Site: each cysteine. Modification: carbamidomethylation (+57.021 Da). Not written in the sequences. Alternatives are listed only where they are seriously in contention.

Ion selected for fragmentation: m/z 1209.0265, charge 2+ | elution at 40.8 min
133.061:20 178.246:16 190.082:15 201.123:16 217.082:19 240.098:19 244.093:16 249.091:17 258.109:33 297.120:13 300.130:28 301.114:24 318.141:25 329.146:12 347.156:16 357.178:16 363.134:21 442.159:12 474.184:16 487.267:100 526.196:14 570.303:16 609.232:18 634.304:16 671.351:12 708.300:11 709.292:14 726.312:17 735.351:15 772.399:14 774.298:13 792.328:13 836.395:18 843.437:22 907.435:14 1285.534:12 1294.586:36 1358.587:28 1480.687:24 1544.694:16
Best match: TVTM[Oxidation]NYTTDANGIIDQSEEQGN
Confidence in the match: 90%
PTMs: oxidation on M4
Formula: C97H153N27O43S
Calculated monoisotopic mass: 2416.0336 Da
Mass error: +2.0 ppm
Backbone bonds with an ion: 6 of 21
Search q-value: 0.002
Ions assigned: 133.06 -> y1, 190.08 -> y2, 201.12 -> b2, 300.13 -> y3-H2O, 301.11 -> y3-NH3, 318.14 -> y3, 357.18 -> internal-IDQ, 363.13 -> internal-TM[Oxidation]N, 474.18 -> internal-QSEE, 526.20 -> internal-TM[Oxidation]NY, 708.30 -> b6-H2O, 709.29 -> b6-NH3, 726.31 -> b6, 1285.53 -> b12

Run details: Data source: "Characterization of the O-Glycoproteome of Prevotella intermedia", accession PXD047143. Sample source (organism): Prevotella intermedia ATCC 25611 = DSM 20706. Experimental condition: strain: ATCC 25611. The digest was prepared with trypsin. Instrument = Orbitrap Fusion Lumos.